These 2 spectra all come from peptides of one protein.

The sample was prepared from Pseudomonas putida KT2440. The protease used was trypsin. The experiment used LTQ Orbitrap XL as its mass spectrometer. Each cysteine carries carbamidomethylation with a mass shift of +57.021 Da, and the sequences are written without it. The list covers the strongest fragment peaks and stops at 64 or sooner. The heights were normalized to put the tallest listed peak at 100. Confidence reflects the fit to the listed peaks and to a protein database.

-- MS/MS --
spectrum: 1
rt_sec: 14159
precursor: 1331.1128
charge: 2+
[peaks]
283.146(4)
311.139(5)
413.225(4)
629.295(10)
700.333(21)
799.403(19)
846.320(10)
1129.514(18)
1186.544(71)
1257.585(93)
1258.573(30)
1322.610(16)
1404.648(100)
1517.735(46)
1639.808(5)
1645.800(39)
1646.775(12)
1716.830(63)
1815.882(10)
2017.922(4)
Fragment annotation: y3 +TRH = 413.225 | y5 +SE = 629.295 | y6 +A = 700.333 | y7 +V = 799.403 | y11 = 1129.514 | y12 +G = 1186.544 | y15 +LFA = 1517.735 | y16 +Q = 1645.800 | y17 +A = 1716.830 | y18 +V = 1815.882 | y20 +SD = 2017.922 | b2 +YF = 311.139 | b7 = 846.320 | b11 = 1257.585 | b12 +F = 1404.648 | b16 = 1646.775 | a2 = 283.146 | parent-17^2 = 1322.610
Ranking: {"YFFDASDVAQLFAGGGTDVASETRH": "98%"}

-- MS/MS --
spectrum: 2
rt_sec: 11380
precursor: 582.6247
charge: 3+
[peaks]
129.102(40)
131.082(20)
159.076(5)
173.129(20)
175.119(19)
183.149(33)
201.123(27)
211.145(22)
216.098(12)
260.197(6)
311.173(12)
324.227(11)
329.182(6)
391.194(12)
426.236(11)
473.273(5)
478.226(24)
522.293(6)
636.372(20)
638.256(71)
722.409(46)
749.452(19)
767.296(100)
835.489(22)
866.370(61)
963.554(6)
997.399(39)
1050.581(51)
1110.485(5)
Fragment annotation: y1 +R = 175.119 | y3 +SE = 391.194 | y4 +S = 478.226 | y5 +C = 638.256 | y6 +E = 767.296 | y7 +V = 866.370 | y8 +M = 997.399 | y9 +L = 1110.485 | b2 +SA = 159.076 | b3 +G = 216.098 | b5 +PI = 426.236 | b7 +PL = 636.372 | b8 +L = 749.452 | a2 = 131.082 | internal PI-28 = 183.149 | internal PI = 211.145 | internal IPL = 324.227
Ranking: {"SAGPIPLLMVECSSER": "99%"}
Apparently also in the isolation window: ISQLSLFDKI, 2+, precursor 582.34. Ions: b2 = 201.123 | y2 = 260.197 | b3 = 329.182 | y4 = 522.293 | y6 = 722.409 | y7 = 835.489 | y8 = 963.554 | y9 = 1050.581

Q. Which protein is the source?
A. 33 kDa chaperonin (hslO, Q88R81).

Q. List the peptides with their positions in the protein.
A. SAGPIPLLMVECSSER (74-89), YFFDASDVAQLFAGGGTDVASETRH (275-299).

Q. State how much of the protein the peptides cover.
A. The coverage comes to 41 of 299 residues, or 14%.